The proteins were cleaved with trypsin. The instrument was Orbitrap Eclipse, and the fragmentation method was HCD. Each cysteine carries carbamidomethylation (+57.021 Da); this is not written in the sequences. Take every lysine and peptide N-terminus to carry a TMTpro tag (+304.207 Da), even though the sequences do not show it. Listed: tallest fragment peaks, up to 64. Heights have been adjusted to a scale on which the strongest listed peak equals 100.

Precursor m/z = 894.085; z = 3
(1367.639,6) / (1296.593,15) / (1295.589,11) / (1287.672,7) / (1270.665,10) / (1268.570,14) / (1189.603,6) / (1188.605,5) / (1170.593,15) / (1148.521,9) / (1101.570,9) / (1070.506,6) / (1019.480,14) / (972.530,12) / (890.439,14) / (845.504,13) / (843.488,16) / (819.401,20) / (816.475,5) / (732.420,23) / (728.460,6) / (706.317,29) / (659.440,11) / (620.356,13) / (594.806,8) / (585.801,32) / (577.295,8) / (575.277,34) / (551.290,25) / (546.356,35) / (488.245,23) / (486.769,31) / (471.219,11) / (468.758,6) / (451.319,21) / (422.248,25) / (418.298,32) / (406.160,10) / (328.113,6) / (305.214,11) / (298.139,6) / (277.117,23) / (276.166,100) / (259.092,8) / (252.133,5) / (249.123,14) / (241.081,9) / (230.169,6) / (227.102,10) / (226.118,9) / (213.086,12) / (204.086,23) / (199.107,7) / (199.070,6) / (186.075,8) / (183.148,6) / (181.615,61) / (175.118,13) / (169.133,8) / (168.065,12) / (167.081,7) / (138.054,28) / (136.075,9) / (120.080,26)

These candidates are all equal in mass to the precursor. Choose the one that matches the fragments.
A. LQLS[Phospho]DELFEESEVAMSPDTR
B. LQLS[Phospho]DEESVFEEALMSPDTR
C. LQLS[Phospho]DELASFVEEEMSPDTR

Candidate B, LQLS[Phospho]DEESVFEEALMSPDTR.

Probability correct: 99%
What each peak is: 120.080 is imm. F; 175.118 is y1; 213.086 is int(PD); 241.081 is int(EE-H2O); 249.123 is int(FE-CO); 259.092 is int(EE); 276.166 is y2; 277.117 is int(FE); 305.214 is intact tag; 406.160 is int(FEE); 418.298 is b1; 471.219 is y4-NH3; 488.245 is y4; 546.356 is b2; 575.277 is y5; 659.440 is b3; 706.317 is y6; 728.460 is b4-H3PO4; 819.401 is y7; 843.488 is b5-H3PO4; 890.439 is y8; 972.530 is b6-H3PO4; 1019.480 is y9; 1070.506 is b6; 1101.570 is b7-H3PO4; 1148.521 is y10; 1188.605 is b8-H3PO4; 1189.603 is b8-H3PO4+i; 1268.570 is b8-H2O; 1287.672 is b9-H3PO4; 1295.589 is y11; 1296.593 is y11+i; 1367.639 is b9-H2O